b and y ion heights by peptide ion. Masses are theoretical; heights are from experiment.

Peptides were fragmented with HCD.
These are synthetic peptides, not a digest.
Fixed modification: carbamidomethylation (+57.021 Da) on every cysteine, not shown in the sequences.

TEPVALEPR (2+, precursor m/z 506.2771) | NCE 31
* m=585.336 i=100 (y5+)
* m=781.457 i=91 (y7+)
* m=391.232 i=67 (y7++)
* m=272.172 i=37 (y2+)
* m=684.404 i=29 (y6+)
* m=231.098 i=24 (b2+)
* m=514.298 i=18 (y4+)
* m=401.214 i=6 (y3+)
* m=175.119 i=2 (y1+)
* m=328.150 i=2 (b3+)
* m=342.706 i=1 (y6++)
* m=427.219 i=1 (b4+)
* m=498.256 i=1 (b5+)

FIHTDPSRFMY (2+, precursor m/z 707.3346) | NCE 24
* m=577.258 i=100 (y9++)
* m=800.376 i=46 (y6+)
* m=1016.451 i=33 (y8+)
* m=182.081 i=32 (y1+)
* m=616.798 i=31 (b10++)
* m=614.293 i=25 (b5+)
* m=398.219 i=19 (b3+)
* m=915.403 i=15 (y7+)
* m=499.266 i=8 (b4+)
* m=1153.510 i=8 (y9+)

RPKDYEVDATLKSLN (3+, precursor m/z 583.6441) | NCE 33
* m=789.389 i=100 (b6+)
* m=502.246 i=86 (b8++)
* m=133.061 i=85 (y1+)
* m=461.272 i=75 (y4+)
* m=444.732 i=67 (b7++)
* m=861.468 i=66 (y8+)
* m=574.356 i=60 (y5+)
* m=395.198 i=60 (b6++)
* m=675.404 i=59 (y6+)
* m=497.283 i=50 (b4+)
* m=431.237 i=49 (y8++)
* m=746.441 i=44 (y7+)
* m=254.161 i=26 (b2+)
* m=752.394 i=23 (b13++)
* m=1003.484 i=20 (b8+)
* m=888.457 i=17 (b7+)
* m=588.288 i=17 (b10++)
* m=660.346 i=17 (b5+)
* m=537.764 i=16 (b9++)
* m=330.677 i=15 (b5++)
* m=382.256 i=13 (b3+)
* m=960.536 i=13 (y9+)
* m=246.145 i=9 (y2+)
* m=1288.653 i=9 (b11+)
* m=644.830 i=9 (b11++)
* m=808.936 i=8 (b14++)
* m=1074.521 i=7 (b9+)
* m=333.177 i=6 (y3+)
* m=338.205 i=6 (y6++)
* m=1175.569 i=5 (b10+)
* m=249.145 i=5 (b4++)
* m=708.878 i=5 (b12++)
* m=626.825 i=3 (y11++)
* m=287.682 i=2 (y5++)
* m=480.772 i=2 (y9++)
* m=1089.579 i=2 (y10+)
* m=748.386 i=1 (y13++)
* m=373.724 i=1 (y7++)

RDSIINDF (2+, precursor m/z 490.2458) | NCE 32
* m=472.251 i=100 (b4+)
* m=585.336 i=71 (b5+)
* m=814.405 i=63 (b7+)
* m=166.086 i=52 (y1+)
* m=699.378 i=50 (b6+)
* m=281.113 i=26 (y2+)
* m=359.167 i=13 (b3+)
* m=407.706 i=6 (b7++)
* m=272.135 i=4 (b2+)
* m=395.156 i=3 (y3+)
* m=293.171 i=1 (b5++)

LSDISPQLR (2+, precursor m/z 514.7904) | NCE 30
* m=600.346 i=100 (y5+)
* m=828.457 i=76 (y7+)
* m=915.489 i=58 (y8+)
* m=513.314 i=53 (y4+)
* m=316.150 i=44 (b3+)
* m=713.430 i=39 (y6+)
* m=201.123 i=39 (b2+)
* m=175.119 i=6 (y1+)
* m=257.161 i=3 (y4++)
* m=516.266 i=3 (b5+)
* m=300.677 i=2 (y5++)
* m=288.203 i=2 (y2+)
* m=429.234 i=2 (b4+)
* m=357.219 i=1 (y6++)
* m=416.262 i=1 (y3+)
* m=458.248 i=1 (y8++)

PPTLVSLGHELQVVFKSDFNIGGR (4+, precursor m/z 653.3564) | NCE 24
* m=516.280 i=100 (b10++)
* m=516.289 i=100 (y5+)
* m=838.455 i=86 (y23+++)
* m=636.851 i=63 (b12++)
* m=686.385 i=60 (b13++)
* m=790.433 i=55 (y14++)
* m=733.891 i=50 (y13++)
* m=735.919 i=49 (b14++)
* m=572.822 i=49 (b11++)
* m=865.416 i=47 (y8+)
* m=669.862 i=45 (y12++)
* m=620.328 i=42 (y11++)
* m=854.954 i=40 (y15++)
* m=451.758 i=37 (b9++)
* m=806.104 i=35 (y22+++)
* m=289.162 i=24 (y3+)
* m=570.793 i=23 (y10++)
* m=663.357 i=23 (y6+)
* m=809.454 i=21 (b15++)
* m=615.992 i=21 (y16+++)
* m=701.704 i=15 (y19+++)
* m=634.999 i=15 (y17+++)
* m=497.259 i=13 (y9++)
* m=402.246 i=12 (y4+)
* m=734.727 i=11 (y20+++)
* m=778.384 i=11 (y7+)
* m=993.511 i=11 (y9+)
* m=765.451 i=10 (b8+)
* m=772.422 i=10 (y21+++)
* m=1140.580 i=9 (y10+)
* m=774.755 i=8 (b21+++)
* m=611.680 i=8 (b17+++)
* m=175.119 i=6 (y1+)
* m=433.212 i=6 (y8++)
* m=409.245 i=6 (b4+)
* m=737.060 i=6 (b20+++)
* m=672.694 i=6 (y18+++)
* m=595.345 i=5 (b6+)
* m=699.046 i=5 (b19+++)
* m=195.113 i=4 (b2+)

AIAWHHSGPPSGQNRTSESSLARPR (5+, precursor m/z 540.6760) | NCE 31
* m=662.003 i=100 (y19+++)
* m=707.690 i=90 (y20+++)
* m=581.635 i=56 (y16+++)
* m=632.993 i=51 (y18+++)
* m=185.128 i=39 (b2+)
* m=613.986 i=33 (y17+++)
* m=393.733 i=9 (y7++)
* m=549.284 i=9 (y15+++)
* m=753.376 i=8 (y21+++)
* m=871.948 i=5 (y16++)
* m=520.273 i=5 (y14+++)
* m=256.166 i=5 (b3+)
* m=430.712 i=5 (b8++)
* m=479.238 i=4 (b9++)
* m=992.501 i=4 (y19++)
* m=948.985 i=4 (y18++)
* m=860.416 i=3 (b8+)
* m=579.304 i=3 (b5+)
* m=175.119 i=3 (y1+)
* m=458.254 i=2 (y8++)

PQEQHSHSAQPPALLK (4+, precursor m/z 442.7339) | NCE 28
* m=565.752 i=100 (b10++)
* m=541.371 i=91 (y5+)
* m=638.424 i=90 (y6+)
* m=319.715 i=79 (y6++)
* m=501.723 i=77 (b9++)
* m=377.504 i=37 (b10+++)
* m=466.204 i=34 (b8++)
* m=444.318 i=23 (y4+)
* m=422.688 i=18 (b7++)
* m=147.113 i=14 (y1+)
* m=334.818 i=13 (b9+++)
* m=260.197 i=12 (y2+)
* m=311.139 i=12 (b8+++)
* m=373.281 i=10 (y3+)
* m=226.119 i=9 (b2+)
* m=355.161 i=7 (b3+)
* m=271.189 i=5 (y5++)
* m=698.324 i=5 (b13++)
* m=620.279 i=4 (b5+)
* m=483.220 i=3 (b4+)
* m=614.279 i=3 (b11++)
* m=707.311 i=3 (b6+)
* m=1002.439 i=3 (b9+)
* m=574.825 i=2 (y11++)
* m=766.482 i=2 (y7+)
* m=310.643 i=2 (b5++)
* m=409.855 i=2 (b11+++)
* m=282.128 i=2 (b7+++)
* m=1130.497 i=1 (b10+)

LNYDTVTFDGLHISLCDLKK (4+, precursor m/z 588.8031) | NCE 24
* m=823.932 i=100 (y14++)
* m=773.408 i=56 (y13++)
* m=699.874 i=54 (y12++)
* m=228.134 i=25 (b2+)
* m=607.272 i=22 (b5+)
* m=549.624 i=21 (y14+++)
* m=873.466 i=15 (y15++)
* m=642.361 i=15 (y11++)
* m=709.026 i=14 (y18+++)
* m=515.941 i=13 (y13+++)
* m=981.504 i=12 (y17++)
* m=923.990 i=9 (y16++)
* m=706.341 i=8 (b6+)
* m=506.225 i=6 (b4+)
* m=582.647 i=5 (y15+++)
* m=863.466 i=5 (y7+)
* m=391.198 i=4 (b3+)
* m=147.113 i=3 (y1+)
* m=557.308 i=3 (y9++)
* m=807.388 i=3 (b7+)
* m=747.040 i=3 (y19+++)
* m=616.329 i=3 (y16+++)
* m=388.292 i=2 (y3+)
* m=466.919 i=2 (y12+++)
* m=976.550 i=2 (y8+)

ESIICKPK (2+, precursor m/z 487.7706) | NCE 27
* m=532.291 i=100 (y4+)
* m=645.375 i=80 (y5+)
* m=379.733 i=28 (y6++)
* m=244.166 i=26 (y2+)
* m=423.249 i=25 (y7++)
* m=758.459 i=22 (y6+)
* m=323.191 i=22 (y5++)
* m=217.082 i=20 (b2+)
* m=372.261 i=19 (y3+)
* m=330.166 i=14 (b3+)
* m=845.491 i=4 (y7+)
* m=147.113 i=4 (y1+)
* m=443.250 i=3 (b4+)
* m=828.428 i=2 (b7+)
* m=603.281 i=1 (b5+)
* m=266.649 i=1 (y4++)
* m=731.376 i=1 (b6+)